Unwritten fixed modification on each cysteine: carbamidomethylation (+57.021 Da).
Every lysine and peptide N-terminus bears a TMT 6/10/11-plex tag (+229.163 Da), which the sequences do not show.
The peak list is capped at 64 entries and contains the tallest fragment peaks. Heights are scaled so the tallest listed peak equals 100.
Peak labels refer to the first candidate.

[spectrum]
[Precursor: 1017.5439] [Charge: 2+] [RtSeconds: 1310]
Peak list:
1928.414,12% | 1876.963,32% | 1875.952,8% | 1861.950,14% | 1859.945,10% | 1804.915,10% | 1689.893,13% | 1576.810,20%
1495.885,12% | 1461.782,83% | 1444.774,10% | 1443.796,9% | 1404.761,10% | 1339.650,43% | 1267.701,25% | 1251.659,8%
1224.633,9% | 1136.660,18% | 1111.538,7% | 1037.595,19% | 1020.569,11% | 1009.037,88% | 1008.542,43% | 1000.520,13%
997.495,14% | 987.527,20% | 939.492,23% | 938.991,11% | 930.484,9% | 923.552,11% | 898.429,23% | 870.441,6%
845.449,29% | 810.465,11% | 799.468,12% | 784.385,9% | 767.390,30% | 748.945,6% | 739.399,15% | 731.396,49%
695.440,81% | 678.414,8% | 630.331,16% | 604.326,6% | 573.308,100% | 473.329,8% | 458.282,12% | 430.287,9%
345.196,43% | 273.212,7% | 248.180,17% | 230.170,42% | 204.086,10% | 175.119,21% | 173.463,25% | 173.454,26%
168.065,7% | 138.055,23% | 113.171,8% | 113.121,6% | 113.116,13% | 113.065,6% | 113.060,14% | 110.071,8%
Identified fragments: 175.119 y1 +R, 695.440 y3 +KY, 810.465 y4 +D, 923.552 y5 +L, 1037.595 y6 +N, 1136.660 y7 +V, 1267.701 y8 +M, 1404.761 y9 +H, 1461.782 y10 +G, 731.396 y10++, 1576.810 y11 +D, 1689.893 y12 +I, 845.449 y12++, 345.196 b1 +D, 458.282 b2 +I, 573.308 b3 +D, 630.331 b4 +G, 767.390 b5 +H, 898.429 b6 +M, 997.495 b7 +V, 1111.538 b8 +N, 1224.633 b9 +L, 1339.650 b10 +D, 930.484 b12++ +KY, 678.414 y3-NH3, 1020.569 y6-NH3, 430.287 a2, 1008.542 precursor-H2O++, 1009.037 precursor-NH3++, 110.071 H immonium, 230.170 intact tag
Call: DIDGHMVNLDKYR, 99%
Mods: only the fixed ones
Monoisotopic mass: 2033.0770 Da
Precursor mass error: -1.8 ppm
Explained intensity: 69%
Bonds covered: 11 of 12
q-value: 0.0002
Measured neutral mass: 2033.073 Da
Residues whose order the peaks leave open: K11-Y12

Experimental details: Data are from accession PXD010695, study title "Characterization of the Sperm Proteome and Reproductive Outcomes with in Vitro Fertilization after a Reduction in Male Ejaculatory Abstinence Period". In terms of species, the sample is from Homo sapiens. Sample conditions: material: sperm from semen; clinical group: normal. Digestion protease: trypsin. Recorded with HCD fragmentation (instrument: Orbitrap Fusion).